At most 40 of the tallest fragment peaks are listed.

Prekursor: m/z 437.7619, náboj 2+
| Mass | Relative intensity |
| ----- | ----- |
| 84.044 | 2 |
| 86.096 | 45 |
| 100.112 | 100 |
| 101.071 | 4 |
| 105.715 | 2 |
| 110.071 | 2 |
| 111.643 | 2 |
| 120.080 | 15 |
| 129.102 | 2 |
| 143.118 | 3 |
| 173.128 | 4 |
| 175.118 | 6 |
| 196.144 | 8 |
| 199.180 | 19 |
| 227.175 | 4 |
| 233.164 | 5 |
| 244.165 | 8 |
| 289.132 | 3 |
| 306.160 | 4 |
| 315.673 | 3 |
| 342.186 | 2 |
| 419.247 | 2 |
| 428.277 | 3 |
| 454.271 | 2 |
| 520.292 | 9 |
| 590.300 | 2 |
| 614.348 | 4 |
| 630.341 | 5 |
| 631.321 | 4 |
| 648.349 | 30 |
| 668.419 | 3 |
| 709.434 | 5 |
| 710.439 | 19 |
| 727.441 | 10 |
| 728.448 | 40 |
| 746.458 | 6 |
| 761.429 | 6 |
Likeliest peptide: IIQTIMR
Probability correct: 0.99
Modifications: none | Formula: C38H71N11O10S | Theoretical neutral mass: 873.5106 Da | Precursor mass error: -1.6 ppm | Explained intensity: 37% | Bond coverage: 6 of 6 | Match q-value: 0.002 | Measured neutral mass: 873.509 Da | Residues whose order the peaks leave open: none
What each peak is: 86.10 Imm-L/I | 648.35 y5 | 199.18 a2 | 520.29 y4 | 761.43 y6 | 175.12 y1 | 630.34 y5-H2O | 631.32 y5-NH3 | 306.16 y2 | 227.18 b2 | 101.07 Imm-Q | 315.67 y5-H2O²⁺ | 289.13 y2-NH3 | 419.25 y3 | 84.04 Imm-Q-NH3

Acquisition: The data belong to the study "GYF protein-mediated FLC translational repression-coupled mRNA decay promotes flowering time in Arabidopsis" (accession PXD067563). Sample from Arabidopsis thaliana. Experimental condition: material: seedlings; time: 1 week old; genotype: wild type; treatment: GFP-Trap pull-down; extract: GFP-Trap immunoprecipitate, on-bead digest. Proteins were digested with trypsin. The fragmentation method was HCD, and the measurements were made on Orbitrap Eclipse.